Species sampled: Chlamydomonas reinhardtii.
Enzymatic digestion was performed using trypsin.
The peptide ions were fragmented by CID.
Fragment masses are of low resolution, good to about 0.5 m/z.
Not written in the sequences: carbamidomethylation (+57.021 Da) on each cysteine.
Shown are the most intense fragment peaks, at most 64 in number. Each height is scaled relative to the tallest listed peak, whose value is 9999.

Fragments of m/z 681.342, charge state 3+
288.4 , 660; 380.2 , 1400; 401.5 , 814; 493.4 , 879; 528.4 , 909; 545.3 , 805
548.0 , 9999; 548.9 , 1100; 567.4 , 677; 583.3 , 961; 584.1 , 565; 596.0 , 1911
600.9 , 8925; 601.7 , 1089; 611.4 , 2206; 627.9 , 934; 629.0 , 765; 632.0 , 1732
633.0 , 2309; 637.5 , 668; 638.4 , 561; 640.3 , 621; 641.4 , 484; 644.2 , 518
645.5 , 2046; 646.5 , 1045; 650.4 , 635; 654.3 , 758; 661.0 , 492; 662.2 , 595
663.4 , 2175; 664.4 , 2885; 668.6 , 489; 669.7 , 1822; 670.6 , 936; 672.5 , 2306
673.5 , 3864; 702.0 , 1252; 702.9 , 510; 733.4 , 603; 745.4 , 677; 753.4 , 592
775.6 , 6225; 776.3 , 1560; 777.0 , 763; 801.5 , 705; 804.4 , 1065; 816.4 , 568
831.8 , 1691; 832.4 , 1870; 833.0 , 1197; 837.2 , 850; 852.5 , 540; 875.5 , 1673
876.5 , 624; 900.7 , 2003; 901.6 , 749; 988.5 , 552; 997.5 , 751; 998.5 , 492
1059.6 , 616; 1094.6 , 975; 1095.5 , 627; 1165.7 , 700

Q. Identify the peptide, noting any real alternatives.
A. LEHIFLVGGCDGSEPQRK [0.99]

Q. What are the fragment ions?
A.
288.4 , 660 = none; 380.2 , 1400 = b3; 401.5 , 814 = y7²⁺; 493.4 , 879 = b4; 528.4 , 909 = y4; 545.3 , 805 = none
548.0 , 9999 = none; 548.9 , 1100 = none; 567.4 , 677 = y10²⁺; 583.3 , 961 = none; 584.1 , 565 = none; 596.0 , 1911 = y11²⁺
600.9 , 8925 = y16³⁺; 601.7 , 1089 = none; 611.4 , 2206 = none; 627.9 , 934 = none; 629.0 , 765 = none; 632.0 , 1732 = none
633.0 , 2309 = b17³⁺; 637.5 , 668 = none; 638.4 , 561 = none; 640.3 , 621 = none; 641.4 , 484 = none; 644.2 , 518 = none
645.5 , 2046 = y12²⁺; 646.5 , 1045 = none; 650.4 , 635 = none; 654.3 , 758 = none; 661.0 , 492 = none; 662.2 , 595 = none
663.4 , 2175 = none; 664.4 , 2885 = none; 668.6 , 489 = none; 669.7 , 1822 = none; 670.6 , 936 = none; 672.5 , 2306 = none
673.5 , 3864 = none; 702.0 , 1252 = y13²⁺; 702.9 , 510 = none; 733.4 , 603 = none; 745.4 , 677 = none; 753.4 , 592 = b6
775.6 , 6225 = y14²⁺; 776.3 , 1560 = none; 777.0 , 763 = none; 801.5 , 705 = y7; 804.4 , 1065 = none; 816.4 , 568 = none
831.8 , 1691 = none; 832.4 , 1870 = y15²⁺; 833.0 , 1197 = none; 837.2 , 850 = none; 852.5 , 540 = b7; 875.5 , 1673 = none
876.5 , 624 = none; 900.7 , 2003 = y16²⁺; 901.6 , 749 = none; 988.5 , 552 = none; 997.5 , 751 = none; 998.5 , 492 = none
1059.6 , 616 = none; 1094.6 , 975 = none; 1095.5 , 627 = none; 1165.7 , 700 = none